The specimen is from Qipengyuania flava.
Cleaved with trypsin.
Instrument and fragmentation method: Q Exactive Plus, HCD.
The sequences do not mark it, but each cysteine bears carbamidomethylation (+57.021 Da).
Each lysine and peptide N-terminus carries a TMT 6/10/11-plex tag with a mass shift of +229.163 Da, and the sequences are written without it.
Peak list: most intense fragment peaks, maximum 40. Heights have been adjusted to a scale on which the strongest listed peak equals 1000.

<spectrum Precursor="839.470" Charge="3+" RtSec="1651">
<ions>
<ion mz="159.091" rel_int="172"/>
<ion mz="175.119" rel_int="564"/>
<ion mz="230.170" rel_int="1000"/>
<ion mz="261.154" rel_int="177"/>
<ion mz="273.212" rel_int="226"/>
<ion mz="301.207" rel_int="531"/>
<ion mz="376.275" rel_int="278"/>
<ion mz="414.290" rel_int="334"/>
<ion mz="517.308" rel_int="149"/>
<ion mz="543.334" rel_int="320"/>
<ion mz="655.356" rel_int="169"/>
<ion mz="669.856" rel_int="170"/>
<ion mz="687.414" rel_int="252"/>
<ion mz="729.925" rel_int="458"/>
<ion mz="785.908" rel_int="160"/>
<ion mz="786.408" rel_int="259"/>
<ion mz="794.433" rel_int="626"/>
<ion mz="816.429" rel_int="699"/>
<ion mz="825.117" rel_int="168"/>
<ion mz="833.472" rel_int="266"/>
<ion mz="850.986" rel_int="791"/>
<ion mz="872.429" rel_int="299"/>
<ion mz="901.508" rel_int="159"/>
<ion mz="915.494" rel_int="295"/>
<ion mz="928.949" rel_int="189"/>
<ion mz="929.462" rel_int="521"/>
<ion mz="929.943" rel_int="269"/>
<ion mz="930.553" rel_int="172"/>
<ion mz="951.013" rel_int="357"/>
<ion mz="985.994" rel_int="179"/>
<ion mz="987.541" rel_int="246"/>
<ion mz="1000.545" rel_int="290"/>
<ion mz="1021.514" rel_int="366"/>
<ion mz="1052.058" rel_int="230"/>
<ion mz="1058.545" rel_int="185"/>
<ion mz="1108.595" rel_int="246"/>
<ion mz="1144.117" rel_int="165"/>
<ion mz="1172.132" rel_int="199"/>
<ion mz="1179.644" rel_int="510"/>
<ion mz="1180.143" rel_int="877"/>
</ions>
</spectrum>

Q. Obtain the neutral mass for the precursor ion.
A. The m/z less the proton mass (1.00728), all multiplied by 3, is 2515.388 Da.

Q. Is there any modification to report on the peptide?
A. The answer is no.

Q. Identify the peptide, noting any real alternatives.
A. AIEGTDLEGKDLEAVIASAR (0.99)

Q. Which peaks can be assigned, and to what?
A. 175.119: y1; 517.308: y5; 687.414: y7; 729.925: y12 2+; 987.541: y17 2+; 1052.058: y18 2+; 1108.595: y19 2+; 301.207: b1; 414.290: b2; 543.334: b3; 816.429: b6; 1058.545: b8; 794.433: b11 2+; 915.494: b13 2+; 951.013: b14 2+; 1000.545: b15 2+; 273.212: a1; 833.472: precursor-H2O 3+; 230.170: tag ion

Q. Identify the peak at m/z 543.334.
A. Identity of m/z 543.334: b3 - the first 3 residues (AIE), charge 1+.

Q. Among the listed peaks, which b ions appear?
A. b1, b2, b3, b6, b8, b11, b13, b14 and b15.

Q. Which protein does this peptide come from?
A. Superoxide dismutase (D0Y83_15490, A0A3T1CLM9), residues 42 to 61.

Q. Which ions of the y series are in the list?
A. y1, y5, y7, y12, y17, y18 and y19.